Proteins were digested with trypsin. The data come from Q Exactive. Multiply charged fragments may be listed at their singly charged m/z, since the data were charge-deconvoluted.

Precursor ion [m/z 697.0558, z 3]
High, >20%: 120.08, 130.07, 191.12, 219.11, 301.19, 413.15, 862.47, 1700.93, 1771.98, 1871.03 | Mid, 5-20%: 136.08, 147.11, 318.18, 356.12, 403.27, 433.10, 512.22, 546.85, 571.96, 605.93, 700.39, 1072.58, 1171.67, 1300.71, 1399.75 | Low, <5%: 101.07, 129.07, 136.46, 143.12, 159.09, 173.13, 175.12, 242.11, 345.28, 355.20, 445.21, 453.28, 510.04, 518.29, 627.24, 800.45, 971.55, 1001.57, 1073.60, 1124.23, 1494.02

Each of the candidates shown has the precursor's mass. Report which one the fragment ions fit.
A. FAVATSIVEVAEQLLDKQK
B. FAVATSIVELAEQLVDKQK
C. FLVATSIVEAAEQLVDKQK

It is A, FAVATSIVEVAEQLLDKQK. Matching the b and y ions to the spectrum gives 15 for A, 13 for B and 4 for C.

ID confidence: 99%
Ions assigned: Q immonium 101.07; F immonium 120.08; y1 147.11; a2 191.12; b2 219.11; b3 318.18; y3 403.27; y4 518.29; y12^2 700.39; y14^2 800.45; y18^2 971.55; y8 1001.57; y9 1072.58; y10 1171.67; y11 1300.71; y15 1700.93; y16 1771.98; y17 1871.03